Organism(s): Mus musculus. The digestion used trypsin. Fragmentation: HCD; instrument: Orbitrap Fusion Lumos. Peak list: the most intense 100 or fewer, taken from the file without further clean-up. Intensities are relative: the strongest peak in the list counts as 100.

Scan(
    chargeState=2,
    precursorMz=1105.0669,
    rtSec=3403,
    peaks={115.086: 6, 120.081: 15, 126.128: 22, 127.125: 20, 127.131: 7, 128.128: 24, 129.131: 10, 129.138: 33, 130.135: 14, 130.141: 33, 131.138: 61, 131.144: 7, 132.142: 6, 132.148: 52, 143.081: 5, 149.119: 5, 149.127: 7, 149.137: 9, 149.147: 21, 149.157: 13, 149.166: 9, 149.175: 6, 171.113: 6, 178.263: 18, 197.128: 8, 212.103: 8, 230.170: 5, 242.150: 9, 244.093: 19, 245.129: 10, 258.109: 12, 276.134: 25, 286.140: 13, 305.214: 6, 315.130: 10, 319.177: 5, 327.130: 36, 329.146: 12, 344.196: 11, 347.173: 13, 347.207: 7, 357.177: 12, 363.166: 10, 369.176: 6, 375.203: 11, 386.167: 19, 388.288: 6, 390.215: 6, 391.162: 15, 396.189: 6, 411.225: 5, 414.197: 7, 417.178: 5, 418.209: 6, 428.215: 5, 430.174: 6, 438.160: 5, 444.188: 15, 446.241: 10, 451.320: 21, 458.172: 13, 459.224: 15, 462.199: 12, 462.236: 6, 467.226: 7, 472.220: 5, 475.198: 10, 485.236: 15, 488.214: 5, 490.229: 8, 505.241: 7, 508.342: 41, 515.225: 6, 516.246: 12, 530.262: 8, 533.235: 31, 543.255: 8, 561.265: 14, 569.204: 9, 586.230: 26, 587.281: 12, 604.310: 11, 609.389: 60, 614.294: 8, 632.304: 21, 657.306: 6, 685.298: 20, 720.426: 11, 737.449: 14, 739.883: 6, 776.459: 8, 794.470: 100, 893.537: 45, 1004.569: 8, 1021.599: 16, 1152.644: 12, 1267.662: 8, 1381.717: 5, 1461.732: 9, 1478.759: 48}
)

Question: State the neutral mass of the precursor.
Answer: (m/z − 1.00728) × 2 = 2208.119 Da.

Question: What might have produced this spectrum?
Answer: AAVDAGFVPNDMQVGQTGK[TMTpro] (near certain, 99%)

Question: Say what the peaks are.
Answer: 115.086 a(2), 120.081 immonium F, 126.128 reporter ion, 127.125 reporter ion, 127.131 reporter ion, 128.128 reporter ion, 129.131 reporter ion, 129.138 reporter ion, 130.135 reporter ion, 130.141 reporter ion, 131.138 reporter ion, 131.144 reporter ion, 132.142 reporter ion, 132.148 reporter ion, 143.081 b(2), 171.113 internal AV, 197.128 internal VP, 212.103 internal PN, 242.150 b(3), 244.093 internal DAG, 276.134 internal AGF, 286.140 internal AVD, 305.214 cleaved tag, 327.130 internal PND, 344.196 internal FVP, 357.177 b(4), 375.203 internal AGFV, 391.162 internal DAGF, 428.215 b(5), 451.320 y(1), 458.172 internal PNDM, 467.226 b(6)-H2O, 485.236 b(6), 508.342 y(2), 586.230 internal PNDMQ, 604.310 a(7), 609.389 y(3), 614.294 b(7)-H2O, 632.304 b(7), 685.298 internal PNDMQV, 720.426 y(4)-NH3, 737.449 y(4), 739.883 y(11)^2, 776.459 y(5)-H2O, 794.470 y(5), 893.537 y(6), 1004.569 y(7)-NH3, 1021.599 y(7), 1152.644 y(8), 1267.662 y(9), 1381.717 y(10), 1461.732 y(11)-NH3, 1478.759 y(11)

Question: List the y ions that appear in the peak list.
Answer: y1, y2, y3, y4, y5, y6, y7, y8, y9, y10 and y11.